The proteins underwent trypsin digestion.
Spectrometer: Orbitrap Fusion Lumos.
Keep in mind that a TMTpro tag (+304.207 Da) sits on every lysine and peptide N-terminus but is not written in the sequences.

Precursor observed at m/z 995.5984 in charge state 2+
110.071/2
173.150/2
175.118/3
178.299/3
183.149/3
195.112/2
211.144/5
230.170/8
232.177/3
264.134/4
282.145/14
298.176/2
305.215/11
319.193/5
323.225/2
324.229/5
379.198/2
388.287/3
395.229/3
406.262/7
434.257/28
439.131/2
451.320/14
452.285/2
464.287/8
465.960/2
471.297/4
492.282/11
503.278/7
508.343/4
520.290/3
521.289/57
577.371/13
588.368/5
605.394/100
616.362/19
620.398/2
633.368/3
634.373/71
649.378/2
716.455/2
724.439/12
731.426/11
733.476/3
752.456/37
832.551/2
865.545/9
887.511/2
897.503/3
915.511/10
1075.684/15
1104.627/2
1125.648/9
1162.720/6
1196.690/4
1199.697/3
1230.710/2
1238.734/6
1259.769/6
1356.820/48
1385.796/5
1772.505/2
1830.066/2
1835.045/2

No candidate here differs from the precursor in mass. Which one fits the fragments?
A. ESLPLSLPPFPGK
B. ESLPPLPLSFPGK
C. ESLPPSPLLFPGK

The answer is C. Matched b and y ions per candidate: 12 for A, 13 for B and 17 for C.

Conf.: almost certain
Peak identities: 451.320 -> y1; 508.343 -> y2; 605.394 -> y3; 752.456 -> y4; 865.545 -> y5; 1075.684 -> y7; 1162.720 -> y8; 1259.769 -> y9; 1356.820 -> y10; 434.257 -> b1; 521.289 -> b2; 634.373 -> b3; 731.426 -> b4; 915.511 -> b6; 1125.648 -> b8; 1238.734 -> b9; 1385.796 -> b10; 588.368 -> y3-NH3; 503.278 -> b2-H2O; 616.362 -> b3-H2O; 897.503 -> b6-H2O; 406.262 -> a1; 887.511 -> a6; 183.149 -> int LP-CO; 195.112 -> int PP; 211.144 -> int LP; 264.134 -> int PPS-H2O; 282.145 -> int PPS; 298.176 -> int SLP; 324.229 -> int PLL; 379.198 -> int PPSP; 395.229 -> int SLPP; 471.297 -> int PLLF; 492.282 -> int PPSPL; 305.215 -> intact tag